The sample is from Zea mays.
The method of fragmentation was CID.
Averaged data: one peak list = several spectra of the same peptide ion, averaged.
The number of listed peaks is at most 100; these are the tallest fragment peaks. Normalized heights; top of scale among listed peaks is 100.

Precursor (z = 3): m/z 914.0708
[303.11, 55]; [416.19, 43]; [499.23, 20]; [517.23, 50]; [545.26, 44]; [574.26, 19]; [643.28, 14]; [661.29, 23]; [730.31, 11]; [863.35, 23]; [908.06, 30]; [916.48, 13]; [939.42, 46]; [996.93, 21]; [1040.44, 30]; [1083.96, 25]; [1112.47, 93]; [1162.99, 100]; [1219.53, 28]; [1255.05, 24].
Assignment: AC[+57.0215]ALTGSSDPC[+57.0215]YIEAYHLADPTDGR [fairly confident]
PTMs: carbamidomethylation on C2 and carbamidomethylation on C11
Molecular formula: C115H174N32O42S2
Stretches of unproven order: A1-A3, P10-D20, P21-R25
Identified fragments: b3 at 303.11, b4 at 416.19, b5-H2O at 499.23, b5 at 517.23, y5 at 545.26, b6 at 574.26, b7-H2O at 643.28, b7 at 661.29, b8-H2O at 730.31, b9 at 863.35, prec-H2O+++ at 908.06, y16++ at 939.42, y17++ at 996.93, y18++ at 1040.44, y19++ at 1083.96, y20++ at 1112.47, y21++ at 1162.99, y22++ at 1219.53